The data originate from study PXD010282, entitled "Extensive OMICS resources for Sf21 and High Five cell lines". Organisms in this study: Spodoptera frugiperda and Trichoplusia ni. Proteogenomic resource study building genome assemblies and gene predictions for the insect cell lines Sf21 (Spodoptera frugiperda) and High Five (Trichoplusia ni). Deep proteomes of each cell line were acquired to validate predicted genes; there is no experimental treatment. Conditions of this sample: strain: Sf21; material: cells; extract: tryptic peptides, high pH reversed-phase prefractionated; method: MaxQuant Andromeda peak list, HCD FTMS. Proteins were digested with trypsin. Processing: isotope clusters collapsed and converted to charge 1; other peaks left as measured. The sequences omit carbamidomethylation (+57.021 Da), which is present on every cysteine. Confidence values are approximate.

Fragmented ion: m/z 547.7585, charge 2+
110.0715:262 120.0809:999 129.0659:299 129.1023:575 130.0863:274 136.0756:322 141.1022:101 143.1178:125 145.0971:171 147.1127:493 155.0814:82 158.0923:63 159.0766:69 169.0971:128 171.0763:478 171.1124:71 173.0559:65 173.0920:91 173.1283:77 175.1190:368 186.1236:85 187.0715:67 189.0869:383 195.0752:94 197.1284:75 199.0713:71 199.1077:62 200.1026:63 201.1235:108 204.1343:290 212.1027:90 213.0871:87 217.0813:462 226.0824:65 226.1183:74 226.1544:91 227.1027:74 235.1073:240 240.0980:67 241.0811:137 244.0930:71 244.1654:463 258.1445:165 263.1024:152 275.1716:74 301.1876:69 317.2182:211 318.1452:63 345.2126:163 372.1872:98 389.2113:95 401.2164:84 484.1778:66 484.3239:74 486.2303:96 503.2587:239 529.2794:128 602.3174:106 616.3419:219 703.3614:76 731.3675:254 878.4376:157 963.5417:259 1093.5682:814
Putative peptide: TDFDINNQK [0.99]
PTMs: none
Molecular formula: C46H71N13O18
Monoisotopic mass: 1093.5040 Da
Mass error: -1.4 ppm
Order not fixed by the main ion series: T1-D2
What each peak is: 120.0809 -> Imm-F | 129.1023 -> y1-18 | 130.0863 -> y1-17 | 147.1127 -> y1 | 189.0869 -> a2 | 199.0713 -> b2-18 | 217.0813 -> b2 | 258.1445 -> y2-17 | 275.1716 -> y2 | 372.1872 -> y3-17 | 389.2113 -> y3 | 486.2303 -> y4-17 | 503.2587 -> y4 | 616.3419 -> y5 | 731.3675 -> y6 | 878.4376 -> y7